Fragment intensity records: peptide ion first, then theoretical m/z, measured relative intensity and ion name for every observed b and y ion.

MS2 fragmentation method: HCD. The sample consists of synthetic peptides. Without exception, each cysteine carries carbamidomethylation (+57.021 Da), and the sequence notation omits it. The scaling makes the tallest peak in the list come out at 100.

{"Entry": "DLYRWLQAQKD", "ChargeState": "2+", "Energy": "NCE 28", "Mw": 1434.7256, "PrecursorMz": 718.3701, "Mz": [1174.60, 975.50, 262.14, 1046.54, 660.86, 847.45, 461.24, 604.31, 229.12, 734.36, 488.26, 548.28, 523.77, 390.20], "height": [100, 75, 61, 54, 52, 40, 28, 24, 17, 17, 15, 15, 13, 9], "ion": ["b9", "b7", "y2", "b8", "y10 2+", "b6", "y4", "y9 2+", "b2", "b5", "b7 2+", "b4", "b8 2+", "y3"]}

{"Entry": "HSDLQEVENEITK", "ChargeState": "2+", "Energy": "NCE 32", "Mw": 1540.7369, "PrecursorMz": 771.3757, "Mz": [225.10, 248.16, 1181.51, 147.11, 340.13, 710.31, 581.27, 809.38, 453.21, 361.24, 1404.69, 591.26, 604.33, 938.42, 1317.65, 961.48, 832.44, 1052.46, 1294.59, 405.19, 490.29, 1202.63, 469.71, 698.32, 355.66, 1395.64], "height": [100, 98, 45, 40, 40, 40, 34, 32, 29, 27, 27, 26, 26, 24, 23, 21, 18, 15, 13, 11, 11, 11, 6, 6, 3, 3], "ion": ["b2", "y2", "b10", "y1", "b3", "b6", "b5", "b7", "b4", "y3", "y12", "b10 2+", "y5", "b8", "y11", "y8", "y7", "b9", "b11", "b7 2+", "y4", "y10", "b8 2+", "b12 2+", "b6 2+", "b12"]}

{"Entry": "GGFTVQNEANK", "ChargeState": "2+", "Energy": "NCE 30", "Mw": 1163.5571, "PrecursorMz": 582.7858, "Mz": [703.34, 802.41, 903.45, 575.28, 363.17, 262.12, 704.34, 261.16, 332.19, 147.11, 461.24, 525.76, 462.23, 401.71, 352.17, 590.29, 1050.52, 115.05], "height": [100, 79, 67, 42, 33, 26, 24, 22, 19, 16, 14, 10, 9, 5, 3, 2, 2, 1], "ion": ["y6", "y7", "y8", "y5", "b4", "b3", "b7", "y2", "y3", "y1", "y4", "y9 2+", "b5", "y7 2+", "y6 2+", "b6", "y9", "b2"]}

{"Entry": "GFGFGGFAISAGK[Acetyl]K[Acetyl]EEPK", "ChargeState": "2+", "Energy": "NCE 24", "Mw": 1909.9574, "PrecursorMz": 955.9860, "Mz": [1057.55, 1170.64, 1241.67, 899.48, 854.42, 970.52, 244.17, 1502.78, 741.34, 853.94, 672.36, 1445.76, 1388.74, 262.12, 670.30, 927.48, 1012.49, 1667.81, 502.25, 373.21, 466.21, 842.46, 825.43, 941.45, 1409.72, 1538.76], "height": [100, 42, 41, 30, 24, 24, 20, 18, 16, 13, 11, 10, 9, 8, 8, 8, 8, 8, 7, 6, 6, 6, 3, 3, 3, 2], "ion": ["y9", "y10", "y11", "y7", "b9", "y8", "y2", "y14", "b8", "y16 2+", "y5", "y13", "y12", "b3", "b7", "y17 2+", "b11", "b16", "y4", "y3", "b5", "y6", "y15 2+", "b10", "b14", "b15"]}

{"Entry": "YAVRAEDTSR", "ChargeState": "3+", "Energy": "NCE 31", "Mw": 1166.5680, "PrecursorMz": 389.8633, "Mz": [502.76, 467.24, 363.20, 175.12, 678.31, 417.71, 478.23, 235.11, 262.15, 607.27], "height": [100, 48, 16, 11, 6, 5, 5, 4, 2, 2], "ion": ["y9 2+", "y8 2+", "y3", "y1", "y6", "y7 2+", "y4", "b2", "y2", "y5"]}

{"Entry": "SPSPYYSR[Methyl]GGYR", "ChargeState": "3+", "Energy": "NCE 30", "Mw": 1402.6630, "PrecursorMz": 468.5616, "Mz": [566.78, 610.30, 518.25, 185.09, 436.72, 658.82, 175.12, 615.28, 272.12, 355.19, 452.23], "height": [100, 77, 25, 19, 13, 9, 4, 4, 3, 2, 2], "ion": ["y9 2+", "y10 2+", "y8 2+", "b2", "y7 2+", "y11 2+", "y1", "b11 2+", "b3", "y6 2+", "y4"]}

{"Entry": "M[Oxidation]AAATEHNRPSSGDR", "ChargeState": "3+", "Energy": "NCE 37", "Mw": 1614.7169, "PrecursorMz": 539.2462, "Mz": [663.81, 699.33, 628.29, 175.12, 513.25, 219.08, 734.85, 618.28, 577.77, 290.12, 444.72, 387.70, 347.17, 361.15, 434.20, 521.23], "height": [100, 99, 57, 53, 47, 39, 37, 31, 25, 18, 14, 4, 2, 2, 2, 2], "ion": ["y12 2+", "y13 2+", "y11 2+", "y1", "y9 2+", "b2", "y14 2+", "y6", "y10 2+", "b3", "y8 2+", "y7 2+", "y3", "b4", "y4", "y5"]}

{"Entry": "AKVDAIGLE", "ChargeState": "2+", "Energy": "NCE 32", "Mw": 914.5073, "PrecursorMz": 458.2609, "Mz": [148.06, 655.38, 299.21, 485.27, 261.14, 414.23, 200.14, 598.36, 768.46, 318.17, 431.25, 328.19], "height": [100, 35, 14, 14, 13, 11, 10, 9, 7, 4, 2, 1], "ion": ["y1", "b7", "b3", "b5", "y2", "b4", "b2", "b6", "b8", "y3", "y4", "b7 2+"]}

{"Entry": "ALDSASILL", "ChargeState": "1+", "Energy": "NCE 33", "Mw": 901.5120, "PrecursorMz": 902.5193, "Mz": [545.26, 300.16, 387.19, 185.13, 458.22, 245.19, 658.34, 771.42], "height": [100, 95, 76, 68, 51, 40, 22, 8], "ion": ["b6", "b3", "b4", "b2", "b5", "y2", "b7", "b8"]}

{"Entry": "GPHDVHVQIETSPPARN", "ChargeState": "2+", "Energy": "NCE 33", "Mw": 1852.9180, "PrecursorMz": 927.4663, "Mz": [1348.70, 1112.57, 407.17, 506.24, 1211.64, 742.36, 554.30, 850.43, 643.29, 984.51, 871.43, 870.42, 1447.77, 292.14, 1562.79, 641.34, 983.51, 1300.63, 724.39, 781.90, 861.44, 898.96, 457.25, 674.85], "height": [100, 99, 87, 75, 74, 73, 69, 57, 53, 53, 47, 41, 33, 29, 25, 24, 14, 14, 12, 12, 10, 9, 8, 8], "ion": ["y12", "y10", "b4", "b5", "y11", "b7", "y5", "y15 2+", "b6", "y9", "y8", "b8", "y13", "b3", "y14", "y6", "b9", "b12", "y13 2+", "y14 2+", "b16 2+", "y16 2+", "y4", "y12 2+"]}

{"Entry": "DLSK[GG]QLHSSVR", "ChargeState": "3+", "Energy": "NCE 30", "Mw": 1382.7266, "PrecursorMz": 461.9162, "Mz": [578.32, 448.25, 585.31, 534.80, 826.45, 698.39, 229.12, 175.12, 293.16, 361.22, 413.73, 634.86, 274.19, 349.70], "height": [100, 28, 25, 19, 19, 17, 13, 7, 5, 5, 4, 3, 2, 2], "ion": ["y9 2+", "y4", "y5", "y8 2+", "y7", "y6", "b2", "y1", "y5 2+", "y3", "y7 2+", "y10 2+", "y2", "y6 2+"]}

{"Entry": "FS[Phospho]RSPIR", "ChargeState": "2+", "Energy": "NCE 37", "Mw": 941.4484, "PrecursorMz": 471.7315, "Mz": [175.12, 472.29, 385.26, 314.70, 288.20], "height": [100, 59, 31, 8, 3], "ion": ["y1", "y4", "y3", "y5 2+", "y2"]}

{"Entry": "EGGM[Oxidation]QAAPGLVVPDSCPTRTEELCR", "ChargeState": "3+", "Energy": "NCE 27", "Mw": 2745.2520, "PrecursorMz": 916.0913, "Mz": [1043.51, 1079.03, 810.86, 1114.54, 661.26, 704.82, 909.93, 860.39, 994.98, 1178.57, 590.22, 391.13, 966.47, 1408.63, 175.12, 244.09, 1126.56], "height": [100, 27, 15, 11, 9, 9, 7, 5, 4, 4, 3, 2, 2, 2, 1, 1, 1], "ion": ["y18 2+", "y19 2+", "y13 2+", "y20 2+", "b7", "y11 2+", "y15 2+", "y14 2+", "y17 2+", "y21 2+", "b6", "b4", "y16 2+", "y11", "y1", "b3", "b12"]}